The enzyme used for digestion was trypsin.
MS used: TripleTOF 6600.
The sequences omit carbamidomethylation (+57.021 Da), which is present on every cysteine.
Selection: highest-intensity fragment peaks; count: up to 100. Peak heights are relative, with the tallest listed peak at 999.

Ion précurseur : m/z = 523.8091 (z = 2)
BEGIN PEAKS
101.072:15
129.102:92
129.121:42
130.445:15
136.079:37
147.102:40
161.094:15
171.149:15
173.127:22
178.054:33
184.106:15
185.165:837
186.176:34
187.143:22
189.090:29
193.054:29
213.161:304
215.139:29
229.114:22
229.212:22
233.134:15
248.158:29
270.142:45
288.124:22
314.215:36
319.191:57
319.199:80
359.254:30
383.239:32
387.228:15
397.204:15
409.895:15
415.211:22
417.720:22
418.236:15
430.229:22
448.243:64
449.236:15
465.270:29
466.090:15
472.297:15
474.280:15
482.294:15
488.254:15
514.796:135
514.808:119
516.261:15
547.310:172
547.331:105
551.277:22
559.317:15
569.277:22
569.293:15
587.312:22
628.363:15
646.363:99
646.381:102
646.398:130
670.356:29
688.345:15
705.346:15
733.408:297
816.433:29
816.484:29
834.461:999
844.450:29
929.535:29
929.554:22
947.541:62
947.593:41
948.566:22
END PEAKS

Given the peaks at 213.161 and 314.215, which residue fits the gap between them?
The spacing of 101.054 matches threonine (T), whose residue mass is 101.048.

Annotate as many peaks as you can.
* 248.16 = y(2) +TK
* 319.20 = y(3) +A
* 448.24 = y(4) +E
* 547.31 = y(5) +V
* 646.38 = y(6) +V
* 733.41 = y(7) +S
* 834.46 = y(8) +T
* 947.54 = y(9) +I
* 474.28 = y(9)++
* 213.16 = b(2) +VI
* 314.22 = b(3) +T
* 129.10 = y(1)-H2O
* 430.23 = y(4)-H2O
* 628.36 = y(6)-H2O
* 816.43 = y(8)-H2O
* 929.54 = y(9)-H2O
* 465.27 = y(9)-H2O++
* 383.24 = b(4)-H2O
* 482.29 = b(5)-H2O
* 185.17 = a(2)
* 514.81 = parent-H2O++
* 161.09 = internal TS-CO
* 187.14 = internal IT-CO
* 189.09 = internal TS
* 215.14 = internal IT
* 387.23 = internal TSVV

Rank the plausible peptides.
VITSVVEATK [almost certain]

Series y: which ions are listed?
y2, y3, y4, y5, y6, y7, y8 and y9.